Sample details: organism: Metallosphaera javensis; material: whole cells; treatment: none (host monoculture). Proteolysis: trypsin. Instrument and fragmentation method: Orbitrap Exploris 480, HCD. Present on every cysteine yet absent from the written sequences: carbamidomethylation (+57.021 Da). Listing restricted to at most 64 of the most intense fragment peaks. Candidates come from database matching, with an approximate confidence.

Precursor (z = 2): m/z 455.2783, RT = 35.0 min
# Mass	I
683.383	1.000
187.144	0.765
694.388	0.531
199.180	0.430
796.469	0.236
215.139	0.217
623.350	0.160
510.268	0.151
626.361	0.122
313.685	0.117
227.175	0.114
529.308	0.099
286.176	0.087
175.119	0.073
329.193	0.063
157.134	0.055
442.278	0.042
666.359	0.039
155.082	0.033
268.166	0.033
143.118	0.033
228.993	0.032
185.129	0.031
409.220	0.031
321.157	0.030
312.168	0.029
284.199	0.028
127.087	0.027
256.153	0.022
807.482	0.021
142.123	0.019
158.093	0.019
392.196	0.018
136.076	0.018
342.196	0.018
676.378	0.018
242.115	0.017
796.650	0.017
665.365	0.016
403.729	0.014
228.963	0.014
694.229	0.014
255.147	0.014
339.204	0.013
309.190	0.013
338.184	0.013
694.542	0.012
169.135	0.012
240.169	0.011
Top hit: ILGPSLGPR (very strong)
PTMs: none; Formula: C41H72N12O11; Calculated monoisotopic mass: 908.5444 Da; Error: -2.5 ppm; Share of listed intensity explained: 52%; Backbone bonds with an ion: 7 of 8; Measured neutral mass: 908.542 Da; Stretches of unproven order: G7-P8
Ion assignments: 683.38 = y7; 199.18 = a2; 796.47 = y8; 626.36 = y6; 313.69 = y6++; 227.18 = b2; 529.31 = y5; 175.12 = y1; 329.19 = y3; 442.28 = y4; 666.36 = y7-NH3; 155.08 = GP internal; 268.17 = LGP internal; 312.17 = y3-NH3; 284.20 = b3; 127.09 = GP-CO internal; 256.15 = y5-H2O++; 158.09 = y1-NH3; 342.20 = y7++; 242.12 = GPS internal; 255.15 = y2-NH3